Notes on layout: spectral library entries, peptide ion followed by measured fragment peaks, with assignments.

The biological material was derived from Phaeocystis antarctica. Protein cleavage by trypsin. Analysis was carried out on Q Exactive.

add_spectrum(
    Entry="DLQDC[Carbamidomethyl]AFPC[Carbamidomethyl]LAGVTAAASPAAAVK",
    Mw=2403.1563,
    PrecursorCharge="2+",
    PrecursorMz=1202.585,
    peaks=[
    (1554.8370, 100, "y17"),
    (556.3459, 36, "y6"),
    (1113.6381, 36, "y13"),
    (957.5356, 20, "y11"),
    (643.3786, 18, "y7"),
    (347.1021, 16, "internal DC[Carbamidomethyl]A"),
    (714.4170, 9, "y8"),
    (244.0925, 9, "internal QD"),
    (703.2695, 9, "b6"),
    (311.1699, 8, "internal PAAA"),
    (1184.6602, 8, "y14"),
    (256.0930, 7),
    (1701.8855, 7, "y18"),
    (357.1760, 7, "b3"),
    (999.4978, 7),
    (276.0648, 6, "internal DC[Carbamidomethyl]"),
    (798.3813, 6),
    (442.2151, 6, "internal PC[Carbamidomethyl]LA"),
    (785.4564, 6, "y9"),
    (494.1707, 5, "internal DC[Carbamidomethyl]AF"),
    (258.0888, 5, "internal PC[Carbamidomethyl]"),
    (388.2552, 5, "y4"),
    (201.1227, 4, "a2"),
    (229.1182, 4, "b2"),
    (240.1338, 4, "internal PAA"),
    (242.1490, 4, "internal LQ")
]
)
Certainty: very strong, 99%